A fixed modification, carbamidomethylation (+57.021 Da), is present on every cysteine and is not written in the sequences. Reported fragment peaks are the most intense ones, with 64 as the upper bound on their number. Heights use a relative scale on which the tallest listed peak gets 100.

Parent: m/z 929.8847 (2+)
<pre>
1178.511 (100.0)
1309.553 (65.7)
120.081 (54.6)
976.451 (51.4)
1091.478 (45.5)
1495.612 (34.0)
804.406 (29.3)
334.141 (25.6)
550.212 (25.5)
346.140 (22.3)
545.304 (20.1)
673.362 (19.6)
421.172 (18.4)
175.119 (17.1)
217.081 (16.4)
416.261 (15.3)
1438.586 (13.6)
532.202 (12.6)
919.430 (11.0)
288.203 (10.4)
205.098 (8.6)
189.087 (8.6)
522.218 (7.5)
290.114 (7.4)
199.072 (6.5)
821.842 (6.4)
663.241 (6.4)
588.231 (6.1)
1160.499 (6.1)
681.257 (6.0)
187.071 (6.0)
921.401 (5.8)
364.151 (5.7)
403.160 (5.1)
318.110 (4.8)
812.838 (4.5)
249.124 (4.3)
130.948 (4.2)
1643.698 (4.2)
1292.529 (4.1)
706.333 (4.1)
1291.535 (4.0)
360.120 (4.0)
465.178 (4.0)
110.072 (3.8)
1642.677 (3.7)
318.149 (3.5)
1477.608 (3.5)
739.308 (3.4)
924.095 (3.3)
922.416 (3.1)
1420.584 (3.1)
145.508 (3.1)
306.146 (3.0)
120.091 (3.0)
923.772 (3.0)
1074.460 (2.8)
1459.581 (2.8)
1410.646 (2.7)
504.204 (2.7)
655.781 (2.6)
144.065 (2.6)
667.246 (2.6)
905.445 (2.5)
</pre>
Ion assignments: y1 at 175.119; y2 at 288.203; y3 at 416.261; y4 at 545.304; y5 at 673.362; y6 at 804.406; y7 at 919.430; y8 at 976.451; y9 at 1091.478; y10 at 1178.511; y11 at 1309.553; y12 at 1438.586; y13 at 1495.612; y14 at 1642.677; y14 2+ at 821.842; b2 at 217.081; b3 at 364.151; b4 at 421.172; b5 at 550.212; b6 at 681.257; y9-NH3 at 1074.460; y10-H2O at 1160.499; y11-H2O at 1291.535; y11-NH3 at 1292.529; y12-H2O at 1420.584; y13-H2O at 1477.608; y13-H2O 2+ at 739.308; y14-H2O 2+ at 812.838; b2-H2O at 199.072; b3-H2O at 346.140; b4-H2O at 403.160; b5-H2O at 532.202; b6-H2O at 663.241; a2 at 189.087; a5 at 522.218; int GE at 187.071; int FG at 205.098; int TF at 249.124; int TFG at 306.146; int GEM at 318.110; int FGE at 334.141; int FGEM at 465.178; imm(F) at 120.081
Best candidate: DTFGEMSDGDMQEQLR
ID confidence: high
PTMs: none
Theoretical neutral mass: 1857.7509 Da
Precursor error: +2.1 ppm
Bonds covered: 14 of 15
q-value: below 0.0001
From protein: Matrix-remodeling-associated protein 7 (Mxra7, Q9CZH7)
Residues: 159-174
Order not shown by the fragments: D1-T2

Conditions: This sample is of Mus musculus origin. Experimental condition: material: primary myoblasts; genotype: floxed control (Tnf flox); time: 2 days differentiation; extract: cytoplasmic protein fraction. Protein cleavage by trypsin. Data were collected with HCD fragmentation on Orbitrap Exploris 480.